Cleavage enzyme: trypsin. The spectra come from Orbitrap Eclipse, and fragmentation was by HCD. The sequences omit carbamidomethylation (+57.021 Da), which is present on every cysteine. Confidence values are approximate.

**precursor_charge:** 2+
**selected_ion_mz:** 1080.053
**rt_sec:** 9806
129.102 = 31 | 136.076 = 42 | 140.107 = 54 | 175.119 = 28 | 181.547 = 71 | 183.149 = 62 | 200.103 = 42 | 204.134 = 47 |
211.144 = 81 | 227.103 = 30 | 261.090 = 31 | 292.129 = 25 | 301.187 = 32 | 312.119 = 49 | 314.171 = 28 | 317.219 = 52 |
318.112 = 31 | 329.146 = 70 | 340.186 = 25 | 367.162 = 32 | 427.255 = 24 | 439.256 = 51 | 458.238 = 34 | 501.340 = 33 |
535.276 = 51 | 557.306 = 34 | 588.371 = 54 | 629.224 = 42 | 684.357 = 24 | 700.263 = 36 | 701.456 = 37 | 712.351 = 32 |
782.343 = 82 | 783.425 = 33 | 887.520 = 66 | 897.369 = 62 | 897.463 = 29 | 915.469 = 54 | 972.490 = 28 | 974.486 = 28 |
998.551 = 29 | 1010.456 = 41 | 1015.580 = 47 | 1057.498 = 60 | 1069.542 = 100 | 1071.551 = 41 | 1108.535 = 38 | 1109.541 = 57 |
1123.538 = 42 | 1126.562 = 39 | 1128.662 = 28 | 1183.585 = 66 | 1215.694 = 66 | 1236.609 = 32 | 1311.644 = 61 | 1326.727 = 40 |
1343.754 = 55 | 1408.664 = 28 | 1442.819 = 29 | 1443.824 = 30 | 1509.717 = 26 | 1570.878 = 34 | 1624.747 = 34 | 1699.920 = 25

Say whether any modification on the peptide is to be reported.
Modified: yes (propionylation on K17).

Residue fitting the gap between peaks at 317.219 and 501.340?
Here the gap is 184.121, a match for lysine (K) with propionylation with its residue mass of 184.121.

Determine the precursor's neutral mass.
2158.091 Da, calculated as (m/z − 1.00728) × 2.

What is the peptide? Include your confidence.
QAEMEGAVQSIQGELSK[Propionyl]LGK, 0.90

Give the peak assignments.
329.15 b3; 887.52 y8; 1215.69 y11; 1343.75 y12; 588.37 y5; 317.22 y3; 312.12 b3-NH3; 204.13 y2; 1015.58 y9; 200.10 b2; 629.22 b6-NH3; 1326.73 y12-NH3; 701.46 y6; 700.26 b7-NH3; 1570.88 y15; 501.34 y4; 129.10 y1-H2O; 318.11 int. MEG; 1443.82 y13 M+1; 1442.82 y13; 998.55 y9-NH3; 1128.66 y10; 1699.92 y16

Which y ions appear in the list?
y2, y3, y4, y5, y6, y8, y9, y10, y11, y12, y13, y15 and y16.

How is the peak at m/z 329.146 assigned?
The m/z 329.146 peak is b3, meaning the first 3 residues (QAE), charge 1+.

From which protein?
Caveolae-associated protein 1 (CAVIN1, Q6NZI2, Homo sapiens), residues 79 to 98.

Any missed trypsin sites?
The peptide contains none.